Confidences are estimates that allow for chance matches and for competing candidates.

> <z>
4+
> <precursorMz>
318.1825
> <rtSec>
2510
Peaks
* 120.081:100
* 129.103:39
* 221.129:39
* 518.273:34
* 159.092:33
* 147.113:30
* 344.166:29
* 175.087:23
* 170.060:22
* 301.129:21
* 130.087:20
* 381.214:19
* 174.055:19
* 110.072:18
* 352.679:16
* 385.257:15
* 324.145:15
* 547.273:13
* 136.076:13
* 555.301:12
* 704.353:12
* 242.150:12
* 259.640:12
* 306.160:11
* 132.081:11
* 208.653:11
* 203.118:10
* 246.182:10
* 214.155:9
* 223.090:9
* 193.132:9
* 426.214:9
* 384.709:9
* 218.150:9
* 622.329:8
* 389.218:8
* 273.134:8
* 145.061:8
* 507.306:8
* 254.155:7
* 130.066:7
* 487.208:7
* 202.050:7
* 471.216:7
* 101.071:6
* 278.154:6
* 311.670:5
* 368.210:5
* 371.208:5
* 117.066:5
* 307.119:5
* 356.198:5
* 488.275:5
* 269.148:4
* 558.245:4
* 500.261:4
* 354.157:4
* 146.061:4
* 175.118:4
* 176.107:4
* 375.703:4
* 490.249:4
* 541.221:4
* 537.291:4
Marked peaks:
120.081 Imm-F
129.103 y_1-H2O
221.129 y_8++++
147.113 y_1
130.087 y_1-NH3
110.072 Imm-H
555.301 y_4
242.150 b_2
214.155 a_2
384.709 y_7++
389.218 b_3
101.071 a_1
278.154 y_4++
371.208 b_3-H2O
356.198 y_6++
269.148 y_4-H2O++
375.703 y_7-H2O++
537.291 y_4-H2O
Top hit: QIFLGGVDRHK
P(correct): 0.99
Alternative assignments: n/a
Formula: C57H92N18O15; Calculated monoisotopic mass: 1268.6990 Da; Precursor mass error: +1.5 ppm; Protein match: ADP/ATP translocase 1 (Slc25a4, P48962); Position in protein: 97-107; Taxon: Mus musculus; Precursor neutral mass: 1268.701 Da

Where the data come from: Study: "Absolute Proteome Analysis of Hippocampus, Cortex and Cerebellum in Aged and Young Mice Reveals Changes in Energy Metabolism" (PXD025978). Species of origin: Mus musculus. Sample conditions: strain: C57BL/10J; extract: SDS lysate, MED FASP LysC and trypsin digest. Proteolysis was carried out with trypsin. Spectra were recorded on Q Exactive HF using HCD fragmentation.